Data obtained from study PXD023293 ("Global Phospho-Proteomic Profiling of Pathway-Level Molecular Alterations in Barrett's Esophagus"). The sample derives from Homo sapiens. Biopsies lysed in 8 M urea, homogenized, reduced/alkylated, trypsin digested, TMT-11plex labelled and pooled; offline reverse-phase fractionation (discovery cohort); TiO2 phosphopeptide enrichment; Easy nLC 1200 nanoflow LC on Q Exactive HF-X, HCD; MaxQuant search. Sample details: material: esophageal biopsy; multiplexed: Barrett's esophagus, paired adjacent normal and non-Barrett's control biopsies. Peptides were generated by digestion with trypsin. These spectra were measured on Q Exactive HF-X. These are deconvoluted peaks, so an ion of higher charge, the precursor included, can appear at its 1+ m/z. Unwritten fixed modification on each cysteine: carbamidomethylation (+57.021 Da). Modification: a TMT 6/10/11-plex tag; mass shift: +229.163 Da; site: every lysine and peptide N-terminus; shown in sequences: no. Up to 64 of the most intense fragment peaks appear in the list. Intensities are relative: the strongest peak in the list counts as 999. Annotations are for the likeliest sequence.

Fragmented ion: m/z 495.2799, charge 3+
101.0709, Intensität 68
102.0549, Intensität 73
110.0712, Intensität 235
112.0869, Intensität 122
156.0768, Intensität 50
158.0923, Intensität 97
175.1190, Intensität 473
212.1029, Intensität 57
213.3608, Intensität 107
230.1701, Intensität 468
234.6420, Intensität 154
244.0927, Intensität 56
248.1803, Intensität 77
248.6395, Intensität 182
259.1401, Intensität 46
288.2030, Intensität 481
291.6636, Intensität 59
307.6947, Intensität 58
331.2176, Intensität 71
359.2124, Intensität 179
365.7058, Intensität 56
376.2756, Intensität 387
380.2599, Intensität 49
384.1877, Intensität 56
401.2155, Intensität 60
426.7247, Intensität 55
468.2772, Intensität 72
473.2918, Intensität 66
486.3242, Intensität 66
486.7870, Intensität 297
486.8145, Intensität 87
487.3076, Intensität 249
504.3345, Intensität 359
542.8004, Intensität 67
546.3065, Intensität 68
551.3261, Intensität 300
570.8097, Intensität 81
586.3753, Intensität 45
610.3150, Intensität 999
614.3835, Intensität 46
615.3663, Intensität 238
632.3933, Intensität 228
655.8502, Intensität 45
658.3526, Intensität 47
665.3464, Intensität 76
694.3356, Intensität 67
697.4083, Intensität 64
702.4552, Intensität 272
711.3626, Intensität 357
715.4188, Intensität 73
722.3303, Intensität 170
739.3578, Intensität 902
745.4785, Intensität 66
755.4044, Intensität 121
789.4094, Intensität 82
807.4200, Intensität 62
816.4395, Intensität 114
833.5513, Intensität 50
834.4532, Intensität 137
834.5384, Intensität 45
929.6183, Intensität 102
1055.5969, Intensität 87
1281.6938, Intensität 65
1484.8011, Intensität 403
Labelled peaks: y1 +K at 376.2756, y2 +Q at 504.3345, y3 +Q at 632.3933, y4 +L at 745.4785, b1 +E at 359.2124, b2++ +H at 248.6395, b3 +N at 610.3150, b4 +E at 739.3578, b5++ +L at 426.7247, y2-H2O at 486.3242, y2-NH3 at 487.3076, y3-H2O at 614.3835, y3-NH3 at 615.3663, b4-NH3 at 722.3303, a1 at 331.2176, a2 at 468.2772, a4 at 711.3626, int(NE) at 244.0927, imm(Q) at 101.0709, imm(E) at 102.0549, imm(H) at 110.0712, intact tag at 230.1701
First choice: EHNELQQK (99%)
Explained intensity: 53% | Source protein: Disheveled-associated activator of morphogenesis 1 (DAAM1, Q9Y4D1) | Location: 458-465 | Organism: Homo sapiens | Order not fixed by the main ion series: none